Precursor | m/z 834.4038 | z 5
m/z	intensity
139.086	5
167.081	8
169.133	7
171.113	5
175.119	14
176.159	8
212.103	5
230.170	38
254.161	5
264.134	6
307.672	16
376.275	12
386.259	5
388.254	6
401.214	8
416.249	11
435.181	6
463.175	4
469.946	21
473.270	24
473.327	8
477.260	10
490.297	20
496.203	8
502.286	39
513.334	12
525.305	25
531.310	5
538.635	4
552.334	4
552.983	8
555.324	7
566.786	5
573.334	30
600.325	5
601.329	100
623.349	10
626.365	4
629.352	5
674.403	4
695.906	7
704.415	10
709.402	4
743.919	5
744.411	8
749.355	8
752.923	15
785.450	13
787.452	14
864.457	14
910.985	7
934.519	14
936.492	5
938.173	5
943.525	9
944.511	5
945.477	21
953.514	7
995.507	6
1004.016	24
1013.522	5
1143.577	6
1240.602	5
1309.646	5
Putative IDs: {"[TMT6plex]-WGQPPS[Phospho]PTPVPRPPDADPNT[Phospho]PS[Phospho]PK[TMT6plex]PLEGRPER": "uncertain, 60%", "[TMT6plex]-WGQPPS[Phospho]PT[Phospho]PVPRPPDADPNTPS[Phospho]PK[TMT6plex]PLEGRPER": "outside chance, 15%", "[TMT6plex]-WGQPPSPT[Phospho]PVPRPPDADPNT[Phospho]PS[Phospho]PK[TMT6plex]PLEGRPER": "outside chance, 10%", "another sequence or form": "outside chance, 15%"}
From protein: Chromodomain-helicase-DNA-binding protein 4 (CHD4, Q14839); Location: 510-541; Organism: Homo sapiens
Peak labels, taking the likeliest candidate: y1 at 175.119, internal PN at 212.103, tag ion at 230.170, internal PR at 254.161, y5++ at 307.672, a1 at 388.254, y3 at 401.214, b1 at 416.249, y10+++ at 469.946, b2 at 473.270, y8++ at 477.260, internal PPDAD at 496.203, a3 at 573.334, b3 at 601.329, y10-NH3++ at 695.906, y10++ at 704.415, y12-H3PO4++ at 787.452, b6-H3PO4 at 864.457, b15-H3PO4++ at 910.985, y8-NH3 at 936.492, y8 at 953.514, b17-H3PO4++ at 1004.016

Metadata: The origin of the sample is Homo sapiens. Recorded for this sample: material: biliary tract cancer cells; strain: KKU-213; time: 30 min; extract: Fe(III)-IMAC phosphopeptide enrichment. Digestion was done with trypsin. The measurements were made on Q Exactive.